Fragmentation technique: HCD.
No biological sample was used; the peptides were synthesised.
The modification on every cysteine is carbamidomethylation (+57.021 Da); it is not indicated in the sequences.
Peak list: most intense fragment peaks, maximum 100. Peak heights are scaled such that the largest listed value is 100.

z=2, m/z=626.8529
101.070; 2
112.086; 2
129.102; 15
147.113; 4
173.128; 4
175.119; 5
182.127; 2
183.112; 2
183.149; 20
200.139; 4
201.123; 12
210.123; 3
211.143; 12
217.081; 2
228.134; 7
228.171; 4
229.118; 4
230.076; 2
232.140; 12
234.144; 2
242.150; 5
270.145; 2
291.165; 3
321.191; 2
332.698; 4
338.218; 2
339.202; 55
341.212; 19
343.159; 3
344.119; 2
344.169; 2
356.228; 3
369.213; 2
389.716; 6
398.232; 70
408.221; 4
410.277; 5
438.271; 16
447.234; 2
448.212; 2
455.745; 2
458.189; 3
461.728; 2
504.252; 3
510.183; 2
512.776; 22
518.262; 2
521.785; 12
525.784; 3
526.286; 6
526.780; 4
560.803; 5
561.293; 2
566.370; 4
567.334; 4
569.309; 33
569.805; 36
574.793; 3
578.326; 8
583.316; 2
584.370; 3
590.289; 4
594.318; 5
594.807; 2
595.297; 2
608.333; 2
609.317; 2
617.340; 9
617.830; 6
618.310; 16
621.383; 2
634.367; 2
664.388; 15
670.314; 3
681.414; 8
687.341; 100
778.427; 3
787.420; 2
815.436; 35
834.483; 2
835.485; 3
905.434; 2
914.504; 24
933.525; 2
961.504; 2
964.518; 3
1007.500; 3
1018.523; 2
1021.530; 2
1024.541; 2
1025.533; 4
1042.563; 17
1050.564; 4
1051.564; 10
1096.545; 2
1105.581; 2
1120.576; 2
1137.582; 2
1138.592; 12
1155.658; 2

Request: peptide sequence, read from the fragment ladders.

The precursor is at m/z 626.8529, its charge is 2+, and its neutral mass is 1251.691 Da.

y series from the C-terminal end, starting value H2O + H+ (19.018):
y1 175.119: +156.101 = R
y2 232.140: +57.021 = G
y4 448.212: +216.072 = a gap that could be D + T, or E + S
y6 590.289: +142.077 = possibly A + A
y7 687.341: +97.052 = P
y8 815.436: +128.095 = K
y9 914.504: +99.068 = V
y10 1042.563: +128.059 = Q
Going from the last y ion to the whole peptide (MH+): 210.14 = a gap that could be L/I + P

Series: b; read from: N-terminus; start: a proton (1.007):
b2 211.143: +210.136 = a gap that could be L/I + P
b3 339.202: +128.059 = Q
b4 438.271: +99.069 = V
b5 566.370: +128.099 = K

Partial sequence: <210.136>QVKP<142.077><216.072>GR.

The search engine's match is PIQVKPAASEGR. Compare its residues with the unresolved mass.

PI accounts for the 210.136 gap (calc. 210.137).
AA accounts for the 142.077 gap (calc. 142.074).
SE accounts for the 216.072 gap (calc. 216.075).
Total: 1251.694 Da calculated, 1251.691 Da from the precursor.

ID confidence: confident
Peak labels: 175.119 is y1, 232.140 is y2, 448.212 is y4, 590.289 is y6, 687.341 is y7, 815.436 is y8, 408.221 is y8++, 914.504 is y9, 1042.563 is y10, 521.785 is y10++, 578.326 is y11++, 211.143 is b2, 339.202 is b3, 438.271 is b4, 566.370 is b5, 670.314 is y7-NH3, 1025.533 is y10-NH3, 512.776 is y10-H2O++, 321.191 is b3-H2O, 183.149 is a2, 410.277 is a4, 200.139 is internal-QV-CO, 217.081 is internal-SE, 228.134 is internal-QV, 228.171 is internal-VK, 242.150 is internal-IQ, 356.228 is internal-QVK, 101.070 is imm Q, 112.086 is imm R-NH3